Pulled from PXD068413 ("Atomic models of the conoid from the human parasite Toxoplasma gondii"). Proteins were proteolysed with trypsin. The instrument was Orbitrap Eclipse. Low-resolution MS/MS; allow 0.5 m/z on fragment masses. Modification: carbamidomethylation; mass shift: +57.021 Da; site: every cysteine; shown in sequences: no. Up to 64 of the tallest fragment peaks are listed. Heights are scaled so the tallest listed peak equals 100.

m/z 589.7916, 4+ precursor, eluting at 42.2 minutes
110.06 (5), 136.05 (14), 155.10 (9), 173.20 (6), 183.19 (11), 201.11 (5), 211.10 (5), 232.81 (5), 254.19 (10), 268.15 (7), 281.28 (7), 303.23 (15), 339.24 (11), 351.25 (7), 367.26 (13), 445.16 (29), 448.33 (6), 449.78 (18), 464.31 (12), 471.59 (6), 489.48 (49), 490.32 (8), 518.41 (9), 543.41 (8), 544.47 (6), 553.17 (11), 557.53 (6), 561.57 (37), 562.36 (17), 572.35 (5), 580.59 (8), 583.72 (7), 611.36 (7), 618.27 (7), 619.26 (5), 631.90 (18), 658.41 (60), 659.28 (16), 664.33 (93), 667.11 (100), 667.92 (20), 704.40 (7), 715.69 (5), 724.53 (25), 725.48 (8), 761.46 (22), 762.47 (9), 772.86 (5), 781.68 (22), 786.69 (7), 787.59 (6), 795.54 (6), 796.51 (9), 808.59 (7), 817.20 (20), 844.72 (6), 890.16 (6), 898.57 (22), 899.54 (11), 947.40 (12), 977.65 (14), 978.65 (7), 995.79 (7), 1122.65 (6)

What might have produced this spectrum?
LPGVPPYANDPISHHGGSQEQR, probability 0.99

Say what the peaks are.
110.06 imm(H)
136.05 imm(Y)
183.19 a2
211.10 b2
268.15 b3
303.23 y2
339.24 a4
367.26 b4
445.16 y12+++
449.78 y8++
464.31 b5
518.41 y9++
543.41 b6-H2O or y4-NH3
561.57 b11++ or b6
631.90 y17+++
664.33 y18+++
667.11 y12++
704.40 y6
724.53 b7 or y13++
761.46 y7
762.47 y7 iso1
781.68 y14++
795.54 b8
817.20 y15++
898.57 y8 or y16++
947.40 y17++
995.79 y18++
1122.65 y10

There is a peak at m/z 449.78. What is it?
m/z 449.78 is assigned as y8++, that is, the last 8 residues (HGGSQEQR), charge 2+.